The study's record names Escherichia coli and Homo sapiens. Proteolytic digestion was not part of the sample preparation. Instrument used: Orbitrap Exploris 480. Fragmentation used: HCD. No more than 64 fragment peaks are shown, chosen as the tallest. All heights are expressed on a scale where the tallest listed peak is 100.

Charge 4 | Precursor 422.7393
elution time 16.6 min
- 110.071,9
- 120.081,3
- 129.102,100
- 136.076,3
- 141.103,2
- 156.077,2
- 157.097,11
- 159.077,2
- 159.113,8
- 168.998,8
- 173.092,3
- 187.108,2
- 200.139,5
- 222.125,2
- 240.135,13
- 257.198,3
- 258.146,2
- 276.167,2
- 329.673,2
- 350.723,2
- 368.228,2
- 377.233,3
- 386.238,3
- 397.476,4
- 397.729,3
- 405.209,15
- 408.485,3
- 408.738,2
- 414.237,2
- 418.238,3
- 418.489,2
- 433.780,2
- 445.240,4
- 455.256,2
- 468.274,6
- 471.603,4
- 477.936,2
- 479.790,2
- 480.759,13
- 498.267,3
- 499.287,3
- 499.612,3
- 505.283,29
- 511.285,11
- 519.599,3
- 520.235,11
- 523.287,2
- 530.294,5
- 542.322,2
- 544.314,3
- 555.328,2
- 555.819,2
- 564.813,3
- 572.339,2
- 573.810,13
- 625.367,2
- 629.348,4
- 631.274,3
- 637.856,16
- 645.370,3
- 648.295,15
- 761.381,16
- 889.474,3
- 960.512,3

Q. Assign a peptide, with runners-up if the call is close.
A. GVEKKSVAKLQDERT - confident

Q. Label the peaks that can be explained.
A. {"129.102": "a2", "157.097": "b2", "159.113": "int. SV-28", "187.108": "int. SV", "200.139": "int. AK", "257.198": "int. KK", "258.146": "a3", "276.167": "y2", "386.238": "a4", "405.209": "y3", "408.485": "y14^4+", "408.738": "y14^4+ iso1", "414.237": "b4", "418.238": "parent-18^4+", "418.489": "parent-18^4+ iso1", "445.240": "y7^2+", "468.274": "y12^3+", "480.759": "y8^2+", "511.285": "y13^3+", "520.235": "y4", "530.294": "y9^2+", "544.314": "y14^3+", "573.810": "y10^2+", "629.348": "y11-17^2+", "631.274": "y5-17", "637.856": "y11^2+", "648.295": "y5", "761.381": "y6", "889.474": "y7", "960.512": "y8"}